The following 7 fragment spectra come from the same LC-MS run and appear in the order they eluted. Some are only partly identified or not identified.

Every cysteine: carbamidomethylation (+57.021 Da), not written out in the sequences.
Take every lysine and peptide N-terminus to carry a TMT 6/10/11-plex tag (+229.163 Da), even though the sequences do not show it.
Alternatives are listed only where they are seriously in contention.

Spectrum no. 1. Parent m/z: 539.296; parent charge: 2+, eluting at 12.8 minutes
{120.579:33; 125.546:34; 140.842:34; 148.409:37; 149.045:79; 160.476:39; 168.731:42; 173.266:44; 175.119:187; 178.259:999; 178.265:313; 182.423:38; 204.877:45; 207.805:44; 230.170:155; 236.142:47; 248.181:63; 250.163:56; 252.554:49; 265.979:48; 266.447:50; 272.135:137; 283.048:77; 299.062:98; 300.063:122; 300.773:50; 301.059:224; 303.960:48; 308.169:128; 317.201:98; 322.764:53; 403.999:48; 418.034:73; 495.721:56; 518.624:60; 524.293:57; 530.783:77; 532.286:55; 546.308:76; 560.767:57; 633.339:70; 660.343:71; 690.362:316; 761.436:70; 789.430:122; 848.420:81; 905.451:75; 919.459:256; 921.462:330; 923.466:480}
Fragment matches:
690.362 → b(5)
175.119 → y(1)
230.170 → tag ion
272.135 → y(2)-NH3
789.430 → b(6)
317.201 → b(1)
530.783 → precursor-NH3++
546.308 → b(3)
660.343 → y(6)
633.339 → b(4)
761.436 → a(6)
532.286 → y(5)
Peptide: STQSGVNR (95%)
Intensity explained: 24%

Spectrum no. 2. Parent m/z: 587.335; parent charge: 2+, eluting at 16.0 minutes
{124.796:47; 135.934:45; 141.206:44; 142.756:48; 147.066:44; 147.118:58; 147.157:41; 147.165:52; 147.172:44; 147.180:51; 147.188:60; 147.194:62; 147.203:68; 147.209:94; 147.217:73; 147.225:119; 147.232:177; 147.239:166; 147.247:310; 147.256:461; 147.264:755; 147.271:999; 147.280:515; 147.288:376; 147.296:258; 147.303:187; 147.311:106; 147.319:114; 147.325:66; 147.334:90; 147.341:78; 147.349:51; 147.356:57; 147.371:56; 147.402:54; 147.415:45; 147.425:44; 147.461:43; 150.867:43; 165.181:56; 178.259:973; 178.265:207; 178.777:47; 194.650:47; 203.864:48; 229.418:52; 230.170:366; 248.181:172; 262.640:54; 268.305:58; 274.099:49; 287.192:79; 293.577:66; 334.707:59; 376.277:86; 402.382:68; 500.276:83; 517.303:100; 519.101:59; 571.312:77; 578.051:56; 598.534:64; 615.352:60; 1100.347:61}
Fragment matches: no ion series assigned
Peptide: not identified

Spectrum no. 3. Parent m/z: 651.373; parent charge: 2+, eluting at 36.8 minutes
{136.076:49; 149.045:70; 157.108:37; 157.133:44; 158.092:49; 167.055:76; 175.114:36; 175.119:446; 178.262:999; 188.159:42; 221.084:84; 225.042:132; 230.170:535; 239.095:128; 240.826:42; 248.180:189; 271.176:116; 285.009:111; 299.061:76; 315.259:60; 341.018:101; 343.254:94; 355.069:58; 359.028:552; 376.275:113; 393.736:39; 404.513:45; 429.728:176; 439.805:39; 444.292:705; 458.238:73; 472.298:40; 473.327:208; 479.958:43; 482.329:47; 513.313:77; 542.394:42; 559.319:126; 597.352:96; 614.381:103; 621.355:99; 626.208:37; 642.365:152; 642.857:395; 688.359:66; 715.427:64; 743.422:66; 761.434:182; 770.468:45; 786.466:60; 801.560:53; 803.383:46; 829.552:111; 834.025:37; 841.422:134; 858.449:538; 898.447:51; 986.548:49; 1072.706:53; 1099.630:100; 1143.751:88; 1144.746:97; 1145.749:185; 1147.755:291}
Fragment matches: no ion series assigned
Peptide: none found

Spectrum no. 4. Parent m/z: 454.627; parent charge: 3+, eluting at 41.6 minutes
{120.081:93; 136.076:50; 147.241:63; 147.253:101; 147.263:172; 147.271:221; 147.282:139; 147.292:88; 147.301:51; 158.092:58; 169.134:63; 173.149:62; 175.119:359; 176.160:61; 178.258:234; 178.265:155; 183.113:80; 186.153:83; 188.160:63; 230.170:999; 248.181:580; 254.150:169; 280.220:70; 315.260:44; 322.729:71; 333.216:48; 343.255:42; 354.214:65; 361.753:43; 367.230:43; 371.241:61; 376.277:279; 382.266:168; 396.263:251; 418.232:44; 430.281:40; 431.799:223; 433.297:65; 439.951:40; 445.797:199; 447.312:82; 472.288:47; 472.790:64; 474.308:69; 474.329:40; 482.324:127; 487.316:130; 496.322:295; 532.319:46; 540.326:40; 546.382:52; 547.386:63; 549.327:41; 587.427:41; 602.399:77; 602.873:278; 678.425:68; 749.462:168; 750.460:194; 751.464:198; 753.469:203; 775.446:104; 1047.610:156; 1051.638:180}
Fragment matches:
230.170 → tag ion
175.119 → y(1)
496.322 → b(5)++
396.263 → b(3)++
445.797 → b(4)++
487.316 → b(5)-H2O++
775.446 → y(7)
120.081 → immonium F
322.729 → b(2)++
354.214 → y(3)-NH3
371.241 → y(3)
158.092 → y(1)-NH3
472.288 → y(4)
587.427 → b(1)
Peptide: KGFVTPVR (90%)
Intensity explained: 33%

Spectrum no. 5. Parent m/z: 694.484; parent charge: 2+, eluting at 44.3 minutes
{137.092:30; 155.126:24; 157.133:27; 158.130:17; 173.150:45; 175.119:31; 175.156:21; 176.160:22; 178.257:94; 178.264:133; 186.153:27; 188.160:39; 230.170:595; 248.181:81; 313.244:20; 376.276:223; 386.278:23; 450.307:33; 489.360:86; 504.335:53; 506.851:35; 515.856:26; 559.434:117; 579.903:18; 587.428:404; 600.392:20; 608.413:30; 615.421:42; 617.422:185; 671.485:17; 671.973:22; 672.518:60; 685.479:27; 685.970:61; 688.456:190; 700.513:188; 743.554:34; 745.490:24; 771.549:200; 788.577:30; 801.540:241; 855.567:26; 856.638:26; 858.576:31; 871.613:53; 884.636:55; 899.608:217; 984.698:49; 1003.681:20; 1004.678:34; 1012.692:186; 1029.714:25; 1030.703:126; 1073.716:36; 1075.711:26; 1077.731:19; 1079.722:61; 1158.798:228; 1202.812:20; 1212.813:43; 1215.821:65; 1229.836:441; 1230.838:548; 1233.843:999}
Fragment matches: no ion series assigned
Peptide: not identified

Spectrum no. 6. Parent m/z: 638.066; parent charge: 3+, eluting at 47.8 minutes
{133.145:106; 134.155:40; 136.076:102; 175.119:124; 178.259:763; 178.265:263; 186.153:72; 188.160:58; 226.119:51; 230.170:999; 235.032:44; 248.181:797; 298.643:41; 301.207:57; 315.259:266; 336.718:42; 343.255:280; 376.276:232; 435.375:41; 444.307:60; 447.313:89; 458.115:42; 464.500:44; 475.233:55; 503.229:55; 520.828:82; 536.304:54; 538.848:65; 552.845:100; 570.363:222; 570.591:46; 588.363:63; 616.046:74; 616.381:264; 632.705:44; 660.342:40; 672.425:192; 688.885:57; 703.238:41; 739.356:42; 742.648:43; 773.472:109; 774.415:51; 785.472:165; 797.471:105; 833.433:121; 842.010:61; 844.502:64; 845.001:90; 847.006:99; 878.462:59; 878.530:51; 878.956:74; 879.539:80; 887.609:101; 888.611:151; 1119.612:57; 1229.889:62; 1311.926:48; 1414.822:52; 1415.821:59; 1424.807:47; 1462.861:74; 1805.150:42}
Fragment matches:
230.170 → tag ion
343.255 → b(1)
315.259 → a(1)
376.276 → y(1)
570.363 → b(6)++
672.425 → y(4)
785.472 → y(10)++
773.472 → y(5)
797.471 → int(PLKND)
447.313 → y(2)
336.718 → y(4)++
Peptide: LPLKNDTPQAK (75%)

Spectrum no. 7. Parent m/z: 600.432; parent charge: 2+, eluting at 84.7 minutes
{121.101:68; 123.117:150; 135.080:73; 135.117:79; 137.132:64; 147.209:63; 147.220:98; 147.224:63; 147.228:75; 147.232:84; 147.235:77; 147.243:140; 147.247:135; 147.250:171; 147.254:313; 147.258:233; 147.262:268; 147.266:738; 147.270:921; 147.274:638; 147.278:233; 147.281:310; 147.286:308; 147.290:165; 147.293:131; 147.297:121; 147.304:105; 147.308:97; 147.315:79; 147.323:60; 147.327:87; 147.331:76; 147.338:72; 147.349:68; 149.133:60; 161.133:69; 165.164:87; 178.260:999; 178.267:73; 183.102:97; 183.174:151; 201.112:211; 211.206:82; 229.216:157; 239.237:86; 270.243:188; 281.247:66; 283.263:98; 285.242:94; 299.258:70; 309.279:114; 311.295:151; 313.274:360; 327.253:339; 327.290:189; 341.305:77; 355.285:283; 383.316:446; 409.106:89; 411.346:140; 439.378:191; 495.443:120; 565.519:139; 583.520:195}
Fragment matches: no ion series assigned
Peptide: unknown

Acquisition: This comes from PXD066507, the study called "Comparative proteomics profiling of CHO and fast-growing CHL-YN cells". Sample: Cricetulus griseus. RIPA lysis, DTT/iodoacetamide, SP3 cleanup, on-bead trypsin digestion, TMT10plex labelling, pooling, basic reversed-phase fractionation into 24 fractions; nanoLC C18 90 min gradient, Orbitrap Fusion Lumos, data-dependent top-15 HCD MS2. Experimental condition: tmt channels: CHO-K1-IgG cells, CHL-YN-IgG cells, lung tissue (triplicates); fraction: 23. The digest was prepared with trypsin. The instrument was Orbitrap Fusion Lumos, and the fragmentation method was HCD.